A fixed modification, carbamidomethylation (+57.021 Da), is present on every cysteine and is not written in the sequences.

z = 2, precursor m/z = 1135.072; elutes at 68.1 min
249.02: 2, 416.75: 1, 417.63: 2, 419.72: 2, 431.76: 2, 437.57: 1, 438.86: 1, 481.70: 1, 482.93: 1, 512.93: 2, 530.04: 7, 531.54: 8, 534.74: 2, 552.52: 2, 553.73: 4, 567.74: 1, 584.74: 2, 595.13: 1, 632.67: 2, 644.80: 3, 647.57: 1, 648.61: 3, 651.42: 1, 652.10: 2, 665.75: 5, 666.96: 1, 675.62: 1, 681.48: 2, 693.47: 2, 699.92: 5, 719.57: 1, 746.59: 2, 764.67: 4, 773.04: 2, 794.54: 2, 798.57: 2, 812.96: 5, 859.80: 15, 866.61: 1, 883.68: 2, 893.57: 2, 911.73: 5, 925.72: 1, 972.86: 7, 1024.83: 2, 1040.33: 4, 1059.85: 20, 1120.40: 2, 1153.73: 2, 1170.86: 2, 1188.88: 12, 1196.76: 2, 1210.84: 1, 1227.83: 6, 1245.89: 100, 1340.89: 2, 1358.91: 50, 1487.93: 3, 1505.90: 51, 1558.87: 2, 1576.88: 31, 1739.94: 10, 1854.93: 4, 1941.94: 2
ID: VLDSDYAFIGESISQDLAVAR [99%]
Modified residues: none
Calculated monoisotopic mass: 2268.1274 Da
Explained intensity: 77%
Backbone bonds with an ion: 11 of 20
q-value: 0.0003
Organism: Pogona vitticeps
Measured neutral mass: 2268.129 Da
Ions assigned:
ion	m/z
y12	1245.89
y14	1505.90
y13	1358.91
y15	1576.88
y10	1059.85
y8	859.80
y11	1188.88
y16	1739.94
y9	972.86
y12-H2O	1227.83
b8	911.73
a6	665.75
b7	764.67
y17	1854.93
y6	644.80
y14-H2O	1487.93
y13-H2O	1340.89
b9	1024.83
b11	1210.84

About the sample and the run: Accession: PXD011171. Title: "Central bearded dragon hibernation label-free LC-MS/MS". Sampled organism(s): Pogona vitticeps. Proteins were cut into peptides with trypsin. These spectra were measured on Orbitrap Fusion Lumos. Fragment tolerance: 0.5 m/z.